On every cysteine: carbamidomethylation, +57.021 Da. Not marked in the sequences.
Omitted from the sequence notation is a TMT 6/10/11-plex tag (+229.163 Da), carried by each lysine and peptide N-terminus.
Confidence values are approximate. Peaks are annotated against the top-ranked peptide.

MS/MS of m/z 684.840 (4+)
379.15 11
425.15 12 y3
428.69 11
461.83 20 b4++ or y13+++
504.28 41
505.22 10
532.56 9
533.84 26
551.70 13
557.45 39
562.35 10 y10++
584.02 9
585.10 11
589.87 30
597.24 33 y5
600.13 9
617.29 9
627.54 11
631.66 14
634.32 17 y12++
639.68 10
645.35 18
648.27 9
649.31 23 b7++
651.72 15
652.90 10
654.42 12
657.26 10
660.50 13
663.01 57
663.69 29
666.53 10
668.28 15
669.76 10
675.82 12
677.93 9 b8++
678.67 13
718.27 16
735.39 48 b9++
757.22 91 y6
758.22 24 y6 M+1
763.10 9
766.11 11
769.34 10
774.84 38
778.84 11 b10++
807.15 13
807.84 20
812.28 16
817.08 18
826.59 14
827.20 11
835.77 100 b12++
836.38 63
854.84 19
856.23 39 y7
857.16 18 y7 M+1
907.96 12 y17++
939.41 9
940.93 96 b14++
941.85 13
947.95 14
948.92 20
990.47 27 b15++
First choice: YGKDSCQGDSGGPLVCGDHLR
Confidence: 99%
Molecular formula: C108[13C]8H184N32[15N]2O38S2; Bond coverage: 11 of 20; Taxon: Homo sapiens; Observed mass: 2735.331 Da; Order taken from the database: Y1-D4, S5-Q7, P13-L14, G17-D18, H19-R21

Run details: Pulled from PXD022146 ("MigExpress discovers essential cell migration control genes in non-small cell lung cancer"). Species of origin: Homo sapiens. Recorded for this sample: material: cultured cells (cell lysate); medium: RPMI with 10% FBS. Enzyme: trypsin. Spectra from Orbitrap Fusion Lumos, fragmentation method CID. Fragments were measured at unit resolution, so match them within 0.5 m/z.